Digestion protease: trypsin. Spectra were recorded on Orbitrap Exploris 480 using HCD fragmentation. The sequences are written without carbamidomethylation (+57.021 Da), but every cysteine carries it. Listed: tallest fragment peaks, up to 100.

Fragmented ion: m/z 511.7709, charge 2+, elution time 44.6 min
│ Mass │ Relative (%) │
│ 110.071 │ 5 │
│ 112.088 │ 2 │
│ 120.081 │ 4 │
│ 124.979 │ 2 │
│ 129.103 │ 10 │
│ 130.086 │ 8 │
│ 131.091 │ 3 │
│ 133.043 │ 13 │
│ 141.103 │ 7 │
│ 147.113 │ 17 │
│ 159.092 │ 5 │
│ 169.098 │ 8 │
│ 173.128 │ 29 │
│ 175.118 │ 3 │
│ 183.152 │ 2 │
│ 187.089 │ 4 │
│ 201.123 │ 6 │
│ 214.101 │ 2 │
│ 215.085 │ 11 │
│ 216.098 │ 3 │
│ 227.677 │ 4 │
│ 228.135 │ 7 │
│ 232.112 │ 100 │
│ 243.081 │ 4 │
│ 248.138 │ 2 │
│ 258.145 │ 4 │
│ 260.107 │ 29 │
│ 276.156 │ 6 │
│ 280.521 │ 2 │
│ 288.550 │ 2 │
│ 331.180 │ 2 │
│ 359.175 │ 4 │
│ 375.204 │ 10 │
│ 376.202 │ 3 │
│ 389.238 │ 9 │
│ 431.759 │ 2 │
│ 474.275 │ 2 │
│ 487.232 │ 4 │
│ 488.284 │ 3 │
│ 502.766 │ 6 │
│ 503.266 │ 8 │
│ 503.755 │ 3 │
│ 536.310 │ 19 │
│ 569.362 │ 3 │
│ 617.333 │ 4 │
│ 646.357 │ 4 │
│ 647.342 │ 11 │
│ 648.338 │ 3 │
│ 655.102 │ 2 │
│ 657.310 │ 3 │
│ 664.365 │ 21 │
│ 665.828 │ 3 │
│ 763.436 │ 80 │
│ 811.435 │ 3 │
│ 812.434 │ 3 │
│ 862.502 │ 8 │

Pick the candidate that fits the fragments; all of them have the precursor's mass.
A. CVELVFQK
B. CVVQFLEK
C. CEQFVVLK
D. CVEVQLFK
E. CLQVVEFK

Candidate B. Matched b and y ions by option: 5 for A, 11 for B, 3 for C, 5 for D and 3 for E.

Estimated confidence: 0.99
Ion assignments: 232.112 [a2] | 763.436 [y6] | 260.107 [b2] | 664.365 [y5] | 536.310 [y4] | 147.113 [y1] | 133.043 [a1] | 647.342 [y5-NH3] | 129.103 [y1-H2O] | 375.204 [internal-VQF] | 389.238 [y3] | 503.266 [parent-NH3++] | 130.086 [y1-NH3] | 862.502 [y7] | 228.135 [internal-VQ] | 276.156 [y2] | 502.766 [parent-H2O++] | 258.145 [y2-H2O] | 646.357 [y5-H2O] | 487.232 [b4] | 359.175 [b3] | 120.081 [F immonium] | 488.284 [internal-VQFL] | 331.180 [a3] | 474.275 [internal-VVQF] | 431.759 [y7++]